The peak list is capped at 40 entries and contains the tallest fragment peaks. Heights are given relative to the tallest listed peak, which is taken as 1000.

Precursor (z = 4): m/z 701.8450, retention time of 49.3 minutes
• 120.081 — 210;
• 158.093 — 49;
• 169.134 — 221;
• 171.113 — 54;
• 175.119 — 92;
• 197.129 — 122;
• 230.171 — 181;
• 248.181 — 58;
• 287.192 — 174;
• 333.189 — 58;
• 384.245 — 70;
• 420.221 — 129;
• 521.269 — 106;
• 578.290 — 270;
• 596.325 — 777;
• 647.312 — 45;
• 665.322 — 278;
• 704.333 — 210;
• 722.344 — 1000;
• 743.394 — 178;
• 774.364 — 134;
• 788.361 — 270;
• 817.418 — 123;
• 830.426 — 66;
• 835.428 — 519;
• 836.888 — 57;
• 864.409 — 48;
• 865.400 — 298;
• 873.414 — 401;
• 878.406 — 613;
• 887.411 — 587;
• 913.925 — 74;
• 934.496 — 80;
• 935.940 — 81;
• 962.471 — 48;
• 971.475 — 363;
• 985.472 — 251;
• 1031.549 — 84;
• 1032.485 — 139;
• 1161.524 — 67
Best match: [TMT6plex]-GPPDFSSDEEREPTPVLGSGTSTGR, very high, 99%
Mods: a TMT 6/10/11-plex tag on the N-terminus
Precursor error: +1.6 ppm
Share of listed intensity explained: 83%
Measured neutral mass: 2803.351 Da
Stretches of unproven order: P3-D4, S7-D8, E10-E12, T23-G24
Peak labels: 120.081 -> imm. F | 158.093 -> y1-NH3 | 169.134 -> int PV-CO | 171.113 -> int LG | 175.119 -> y1 | 197.129 -> int PV | 230.171 -> cleaved tag | 287.192 -> b1 | 333.189 -> y3 | 384.245 -> b2 | 420.221 -> y4 | 521.269 -> y5 | 578.290 -> y6 | 596.325 -> b4 | 647.312 -> y7-H2O | 665.322 -> y7 | 704.333 -> y8-H2O | 722.344 -> y8 | 743.394 -> b5 | 788.361 -> b12++ | 817.418 -> y9-H2O | 830.426 -> b6 | 835.428 -> y9 | 836.888 -> b13++ | 878.406 -> b14-H2O++ | 887.411 -> b14++ | 934.496 -> y10 | 935.940 -> b15++ | 985.472 -> b16++ | 1031.549 -> y11 | 1032.485 -> b8 | 1161.524 -> b9

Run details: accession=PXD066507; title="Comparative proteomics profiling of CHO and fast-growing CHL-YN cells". Origin (species): Cricetulus griseus. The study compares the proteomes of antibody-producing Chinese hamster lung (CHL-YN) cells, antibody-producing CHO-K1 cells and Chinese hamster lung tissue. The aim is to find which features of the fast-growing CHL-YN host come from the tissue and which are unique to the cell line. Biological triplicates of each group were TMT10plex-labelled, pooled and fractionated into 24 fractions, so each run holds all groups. Protein digestion was performed with trypsin. Precursors were fragmented using HCD; instrument: Orbitrap Fusion Lumos.